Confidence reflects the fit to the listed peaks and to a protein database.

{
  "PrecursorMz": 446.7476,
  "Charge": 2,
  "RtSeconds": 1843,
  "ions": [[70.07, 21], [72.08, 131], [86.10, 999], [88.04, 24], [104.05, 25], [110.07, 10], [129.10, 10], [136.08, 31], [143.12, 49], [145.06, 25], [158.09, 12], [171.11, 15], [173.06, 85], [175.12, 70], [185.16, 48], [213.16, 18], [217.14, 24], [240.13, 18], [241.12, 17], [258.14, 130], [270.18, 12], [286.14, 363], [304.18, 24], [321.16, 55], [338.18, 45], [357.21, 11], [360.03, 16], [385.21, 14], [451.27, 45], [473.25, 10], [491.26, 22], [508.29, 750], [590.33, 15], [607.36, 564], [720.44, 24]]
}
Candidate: DGLVGLYR
Confidence: moderate
Not ruled out: DGIVGLYR, very weak
Mass alone cannot separate the I and L versions.
Observed mass: 891.481 Da
Assigned peaks, taking the likeliest candidate: immonium V (72.08), immonium L/I (86.10), a1 (88.04), immonium Y (136.08), int(GL-CO) (143.12), a2 (145.06), y1-NH3 (158.09), int(GL) (171.11), b2 (173.06), y1 (175.12), int(LV-CO) (185.16), int(LV) (213.16), a3 (258.14), int(GLV) (270.18), b3 (286.14), y5(2+) (304.18), y2-NH3 (321.16), y2 (338.18), a4 (357.21), b4 (385.21), y3 (451.27), y4-NH3 (491.26), y4 (508.29), y5-NH3 (590.33), y5 (607.36), y6 (720.44)

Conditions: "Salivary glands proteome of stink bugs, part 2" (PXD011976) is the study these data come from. organism=Nezara viridula. Sample conditions: material: salivary glands; sex and stage: mature female; extract: soluble protein extract, trypsin digest. The protease here was trypsin. Mass spectrometer: Q Exactive Plus.